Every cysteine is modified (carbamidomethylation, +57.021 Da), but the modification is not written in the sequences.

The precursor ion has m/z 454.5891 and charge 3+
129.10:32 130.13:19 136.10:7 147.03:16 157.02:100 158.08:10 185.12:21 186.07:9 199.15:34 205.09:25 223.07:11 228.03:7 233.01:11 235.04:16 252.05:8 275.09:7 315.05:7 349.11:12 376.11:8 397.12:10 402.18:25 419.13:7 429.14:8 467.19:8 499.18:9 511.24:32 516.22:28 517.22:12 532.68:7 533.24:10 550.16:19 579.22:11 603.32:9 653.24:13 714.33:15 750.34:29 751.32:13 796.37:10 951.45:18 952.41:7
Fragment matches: 147.03 y1 +K, 402.18 y4 +PTG, 516.22 y5 +N, 653.24 y6 +H, 750.34 y7 +P, 376.11 y7^2+, 419.13 y8^2+ +S, 951.45 y9 +N, 533.24 y10^2+ +I, 185.12 b2 +AI, 129.10 y1-18, 499.18 y5-17, 467.19 y9-18^2+, 157.02 a2, 517.22 y5 iso1, 751.32 y7 iso1, 952.41 y9 iso1
Suggested sequence: AILINSPHNPTGK (confidence 0.99)
Calculated monoisotopic mass: 1360.7463 Da; Backbone bonds with an ion: 9 of 12; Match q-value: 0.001; Precursor neutral mass: 1360.745 Da; Residues whose order the peaks leave open: A1-I2, P10-G12

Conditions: The sample derives from Trichodesmium erythraeum IMS101. Sample conditions: strain: IMS101. The peptides result from digestion with trypsin. Measurements were performed with Orbitrap Fusion as the instrument. Fragments were measured at unit resolution, so match them within 0.5 m/z.